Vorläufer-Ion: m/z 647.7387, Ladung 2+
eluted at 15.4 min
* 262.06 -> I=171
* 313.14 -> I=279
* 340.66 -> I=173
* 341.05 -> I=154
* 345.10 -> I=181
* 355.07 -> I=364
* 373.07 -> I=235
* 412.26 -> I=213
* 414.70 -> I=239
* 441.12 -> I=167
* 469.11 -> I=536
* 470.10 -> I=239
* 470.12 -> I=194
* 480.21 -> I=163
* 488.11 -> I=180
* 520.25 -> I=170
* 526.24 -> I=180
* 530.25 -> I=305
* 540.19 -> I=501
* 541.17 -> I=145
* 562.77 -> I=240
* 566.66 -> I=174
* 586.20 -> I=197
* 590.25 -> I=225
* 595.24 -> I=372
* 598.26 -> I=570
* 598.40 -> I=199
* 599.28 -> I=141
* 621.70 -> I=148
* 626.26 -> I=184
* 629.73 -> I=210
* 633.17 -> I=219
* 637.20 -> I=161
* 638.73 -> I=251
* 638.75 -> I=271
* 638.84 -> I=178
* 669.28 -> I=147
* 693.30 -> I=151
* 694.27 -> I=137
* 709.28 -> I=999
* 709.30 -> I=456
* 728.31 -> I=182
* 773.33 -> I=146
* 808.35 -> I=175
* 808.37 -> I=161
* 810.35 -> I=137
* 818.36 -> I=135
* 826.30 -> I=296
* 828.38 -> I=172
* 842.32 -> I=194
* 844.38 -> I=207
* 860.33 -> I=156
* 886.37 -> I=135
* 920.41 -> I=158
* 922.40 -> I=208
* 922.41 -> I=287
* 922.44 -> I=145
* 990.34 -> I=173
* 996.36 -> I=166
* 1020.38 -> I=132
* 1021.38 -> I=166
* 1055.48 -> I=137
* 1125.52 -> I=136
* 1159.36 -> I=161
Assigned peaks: 345.10 -> internal NDD | 355.07 -> b2-H2O | 373.07 -> b2 | 469.11 -> b3-H2O | 470.10 -> b3-NH3 | 480.21 -> y4 | 586.20 -> b4 | 595.24 -> y5 | 638.73 -> parent-H2O++ | 709.28 -> y6 | 808.35 -> y7 | 922.40 -> y8
Match: EY[Phospho]NVNDDSMK
Confidence: secure
Next best: nothing close
PTMs: phosphorylation on Y2; Molecular formula: C49H76N13O24PS; Calculated monoisotopic mass: 1293.4584 Da; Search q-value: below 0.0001

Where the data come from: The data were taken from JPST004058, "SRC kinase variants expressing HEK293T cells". The sample analysed here came from Homo sapiens. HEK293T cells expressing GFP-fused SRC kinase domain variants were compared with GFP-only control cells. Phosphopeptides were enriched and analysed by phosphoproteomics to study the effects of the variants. Conditions of this sample: strain: HEK293T; material: cell lysate; extract: TiO2 phosphopeptide enrichment. Proteolysis: trypsin.